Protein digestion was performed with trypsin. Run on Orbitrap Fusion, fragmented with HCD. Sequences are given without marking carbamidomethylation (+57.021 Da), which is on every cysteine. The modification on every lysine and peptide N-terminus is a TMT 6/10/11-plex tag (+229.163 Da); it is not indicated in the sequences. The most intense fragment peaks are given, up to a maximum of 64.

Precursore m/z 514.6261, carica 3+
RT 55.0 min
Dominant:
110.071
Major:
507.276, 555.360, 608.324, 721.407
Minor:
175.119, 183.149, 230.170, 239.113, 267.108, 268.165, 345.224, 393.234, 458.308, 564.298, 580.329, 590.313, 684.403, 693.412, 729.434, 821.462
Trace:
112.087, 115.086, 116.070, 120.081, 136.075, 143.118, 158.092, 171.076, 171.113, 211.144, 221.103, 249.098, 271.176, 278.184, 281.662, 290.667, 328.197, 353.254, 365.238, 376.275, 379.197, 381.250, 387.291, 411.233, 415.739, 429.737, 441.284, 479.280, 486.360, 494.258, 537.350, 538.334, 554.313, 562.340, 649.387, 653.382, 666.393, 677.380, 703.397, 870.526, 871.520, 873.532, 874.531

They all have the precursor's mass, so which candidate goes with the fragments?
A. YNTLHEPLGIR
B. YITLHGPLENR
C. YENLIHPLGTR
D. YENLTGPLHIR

Candidate A, YNTLHEPLGIR.

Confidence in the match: almost certain
Fragment assignments: 110.07 [Imm-H], 555.36 [y5], 608.32 [b3], 721.41 [b4], 507.28 [b2], 230.17 [cleaved tag], 580.33 [a3], 175.12 [y1], 684.40 [y6], 693.41 [a4], 821.46 [y7], 268.17 [int(PLG)], 393.23 [b1], 590.31 [b3-H2O], 183.15 [int(PL-CO)], 458.31 [y4], 239.11 [int(HE-CO)], 345.22 [y3], 267.11 [int(HE)], 538.33 [y5-NH3], 158.09 [y1-NH3], 328.20 [y3-NH3], 143.12 [int(LG-CO)], 666.39 [y6-H2O], 703.40 [b4-H2O], 249.10 [int(HE-H2O)], 211.14 [int(PL)], 171.11 [int(LG)], 429.74 [b5(2+)], 136.08 [Imm-Y], 494.26 [b6(2+)], 381.25 [int(PLGI)], 441.28 [y4-NH3], 365.24 [a1], 479.28 [a2], 112.09 [Imm-R-NH3], 278.18 [y5(2+)], 411.23 [y7(2+)], 271.18 [y2-NH3]